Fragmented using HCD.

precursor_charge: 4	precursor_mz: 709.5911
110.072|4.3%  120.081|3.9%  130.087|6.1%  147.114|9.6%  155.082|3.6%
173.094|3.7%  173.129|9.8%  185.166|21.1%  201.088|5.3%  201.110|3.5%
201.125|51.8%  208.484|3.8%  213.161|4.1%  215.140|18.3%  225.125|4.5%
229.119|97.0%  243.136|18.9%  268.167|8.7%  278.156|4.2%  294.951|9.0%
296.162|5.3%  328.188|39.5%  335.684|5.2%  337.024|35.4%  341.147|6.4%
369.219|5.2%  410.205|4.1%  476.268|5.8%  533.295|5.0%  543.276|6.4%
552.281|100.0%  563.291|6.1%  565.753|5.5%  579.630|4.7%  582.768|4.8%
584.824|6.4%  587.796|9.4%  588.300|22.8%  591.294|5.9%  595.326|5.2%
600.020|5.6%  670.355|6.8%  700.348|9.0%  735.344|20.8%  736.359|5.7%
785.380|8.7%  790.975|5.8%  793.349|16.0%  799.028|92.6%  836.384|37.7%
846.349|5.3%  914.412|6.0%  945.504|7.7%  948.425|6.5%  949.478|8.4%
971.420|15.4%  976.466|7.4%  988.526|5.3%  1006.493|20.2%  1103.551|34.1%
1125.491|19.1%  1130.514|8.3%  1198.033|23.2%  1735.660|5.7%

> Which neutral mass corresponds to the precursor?
First m/z − 1.00728, then × 4: 2834.335 Da.

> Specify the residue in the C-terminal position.
K (lysine).

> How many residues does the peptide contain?
25 residues.

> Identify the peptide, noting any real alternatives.
VEVLPENLHLDESETSEEDHGSLEK (0.99)

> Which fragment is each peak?
imm. H (110.07), y1-NH3 (130.09), y1 (147.11), int(VL-CO) (185.17), a2 (201.13), int(VL) (213.16), int(LE-CO) (215.14), int(LE-H2O) (225.13), b2 (229.12), int(LE) (243.14), b3 (328.19), y6++ (335.68), int(PEN) (341.15), y4 (476.27), y5 (533.30), y10++ (565.75), int(PENLH) (591.29), y6 (670.36), y7 (785.38), y21+++ (799.03), y15++ (846.35), y17++ (971.42), y21++ (1198.03)

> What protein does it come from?
Cilia- and flagella-associated protein 47 (CFAP47, Q6ZTR5), residues 1490 to 1514.

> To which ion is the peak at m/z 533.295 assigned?
m/z 533.295 corresponds to y5, i.e. the last 5 residues (GSLEK), charge 1+.

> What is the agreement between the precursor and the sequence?
Compared with the calculated m/z (709.5846), the error amounts to +9.1 ppm.